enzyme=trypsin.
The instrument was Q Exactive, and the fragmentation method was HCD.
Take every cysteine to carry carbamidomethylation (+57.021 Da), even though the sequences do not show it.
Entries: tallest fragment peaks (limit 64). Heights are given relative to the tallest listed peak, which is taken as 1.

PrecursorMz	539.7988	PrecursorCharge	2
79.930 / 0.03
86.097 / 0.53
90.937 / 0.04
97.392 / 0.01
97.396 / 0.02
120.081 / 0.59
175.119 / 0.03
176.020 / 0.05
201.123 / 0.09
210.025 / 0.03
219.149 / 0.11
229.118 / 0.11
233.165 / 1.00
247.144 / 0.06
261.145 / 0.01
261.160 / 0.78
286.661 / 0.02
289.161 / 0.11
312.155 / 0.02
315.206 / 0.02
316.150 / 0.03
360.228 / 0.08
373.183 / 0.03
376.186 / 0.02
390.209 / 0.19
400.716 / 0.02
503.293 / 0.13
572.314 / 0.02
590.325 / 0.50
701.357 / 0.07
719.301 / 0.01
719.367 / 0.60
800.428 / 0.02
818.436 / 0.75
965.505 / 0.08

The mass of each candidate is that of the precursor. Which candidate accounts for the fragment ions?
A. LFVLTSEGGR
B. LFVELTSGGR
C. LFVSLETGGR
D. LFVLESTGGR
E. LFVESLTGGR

LFVESLTGGR, option E. Match counts for b and y ions: 7 for A, 8 for B, 8 for C, 8 for D and 10 for E.

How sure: 0.99
Fragment annotation: y1 175.119; y3 289.161; y4 390.209; y5 503.293; y6 590.325; y7 719.367; y8 818.436; y9 965.505; b2 261.160; b3 360.228; y4-NH3 373.183; y6-H2O 572.314; y6-H2O^2 286.661; y7-H2O 701.357; y8-H2O 800.428; y8-H2O^2 400.716; a2 233.165; int SL 201.123; int FV-CO 219.149; int VE 229.118; int FV 247.144; int VES 316.150; int FVE 376.186; immonium L/I 86.097; immonium F 120.081